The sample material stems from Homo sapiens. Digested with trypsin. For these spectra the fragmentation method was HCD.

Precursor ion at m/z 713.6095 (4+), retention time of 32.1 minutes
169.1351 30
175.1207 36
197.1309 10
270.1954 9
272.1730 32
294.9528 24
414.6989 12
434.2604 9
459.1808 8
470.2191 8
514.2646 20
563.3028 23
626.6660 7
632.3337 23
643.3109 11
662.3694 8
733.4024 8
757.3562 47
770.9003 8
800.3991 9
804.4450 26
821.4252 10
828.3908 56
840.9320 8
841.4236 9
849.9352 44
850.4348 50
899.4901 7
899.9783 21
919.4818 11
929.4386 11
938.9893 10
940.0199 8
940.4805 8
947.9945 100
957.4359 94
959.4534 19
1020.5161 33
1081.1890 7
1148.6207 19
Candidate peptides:
  LREDENAEPVGTTYQKTDAAVEMKR [0.99]
PTMs: none
Monoisotopic mass: 2850.3818 Da
Precursor error: +9.5 ppm
Bond coverage: 18 of 24
Source protein: Drebrin (DBN1, Q16643)
Position in protein: 150-174
Order not shown by the fragments: L1-R2, E3-D4, P9-V10, T13-Q15, M23-K24
Marked peaks:
- 175.1207: y1
- 434.2604: y3
- 563.3028: y4
- 662.3694: y5
- 733.4024: y6
- 804.4450: y7
- 919.4818: y8
- 1020.5161: y9
- 1148.6207: y10
- 770.9003: y13(2+)
- 821.4252: y14(2+)
- 849.9352: y15(2+)
- 947.9945: y17(2+)
- 632.3337: y17(3+)
- 270.1954: b2
- 514.2646: b4
- 643.3109: b5
- 757.3562: b6
- 828.3908: b7
- 414.6989: b7(2+)
- 957.4359: b8
- 840.9320: y15-H2O(2+)
- 841.4236: y15-NH3(2+)
- 938.9893: y17-H2O(2+)
- 470.2191: b8-H2O(2+)
- 800.3991: a7
- 929.4386: a8
- 169.1351: int PV-CO
- 197.1309: int PV
- 850.4348: y15(2+) isotope